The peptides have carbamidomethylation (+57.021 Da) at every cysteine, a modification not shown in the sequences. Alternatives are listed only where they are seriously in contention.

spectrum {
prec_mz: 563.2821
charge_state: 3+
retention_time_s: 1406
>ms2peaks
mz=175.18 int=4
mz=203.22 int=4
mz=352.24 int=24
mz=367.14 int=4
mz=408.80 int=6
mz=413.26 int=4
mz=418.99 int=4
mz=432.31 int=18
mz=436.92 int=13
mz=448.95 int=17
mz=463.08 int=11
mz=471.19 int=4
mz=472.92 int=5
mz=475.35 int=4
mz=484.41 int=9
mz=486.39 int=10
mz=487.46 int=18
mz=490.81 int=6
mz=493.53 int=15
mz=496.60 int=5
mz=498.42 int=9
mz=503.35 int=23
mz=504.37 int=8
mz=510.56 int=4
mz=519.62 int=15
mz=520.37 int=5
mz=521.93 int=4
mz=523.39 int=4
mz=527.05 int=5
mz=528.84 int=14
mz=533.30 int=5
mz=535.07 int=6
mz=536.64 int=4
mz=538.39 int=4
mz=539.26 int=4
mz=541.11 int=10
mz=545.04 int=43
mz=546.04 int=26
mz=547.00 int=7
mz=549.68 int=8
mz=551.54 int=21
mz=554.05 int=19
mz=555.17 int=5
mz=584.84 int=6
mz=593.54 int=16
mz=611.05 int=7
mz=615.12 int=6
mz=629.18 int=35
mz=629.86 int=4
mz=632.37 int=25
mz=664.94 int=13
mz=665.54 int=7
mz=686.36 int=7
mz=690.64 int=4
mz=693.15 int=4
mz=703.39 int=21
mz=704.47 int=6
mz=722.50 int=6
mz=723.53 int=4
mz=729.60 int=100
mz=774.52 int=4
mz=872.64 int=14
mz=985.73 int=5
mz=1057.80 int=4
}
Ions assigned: 175.18 y1 | 432.31 y3 | 503.35 y4 | 632.37 y5 | 703.39 y6 | 352.24 y6^2 | 408.80 y7^2 | 664.94 y12^2 | 729.60 y13^2 | 436.92 b8^2 | 493.53 b9^2 | 528.84 b10^2 | 593.54 b11^2 | 693.15 b13^2 | 686.36 y6-NH3 | 413.26 b4-H2O | 484.41 b9-H2O^2 | 203.22 a2 | 629.18 b12^2 or y11^2 | 504.37 y4 isotope | 704.47 y6 isotope
Candidates, best first: {"TEEAGREVLAEAQER": 0.99}
Mods: none; Chemical formula: C68H114N22O28; Calculated mass: 1686.8173 Da; Bonds covered: 9 of 14; Protein match: Histone chaperone RTT106/FACT complex subunit SPT16-like middle domain-containing protein (Tb10.61.2370, Q388G3); Location: 136-150

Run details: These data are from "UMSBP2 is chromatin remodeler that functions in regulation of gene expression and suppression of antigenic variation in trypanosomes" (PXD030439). The sample originates from Trypanosoma brucei. Sample details: material: cell lysate; treatment: affinity pull-down with TbUMSBP2 bait; extract: high-salt eluate, SDS-PAGE gel band, tryptic digest. The protease used was trypsin. The peptide ions were fragmented by CID; the mass spectrometer was LTQ Orbitrap. Fragment m/z values are accurate only to about 0.5.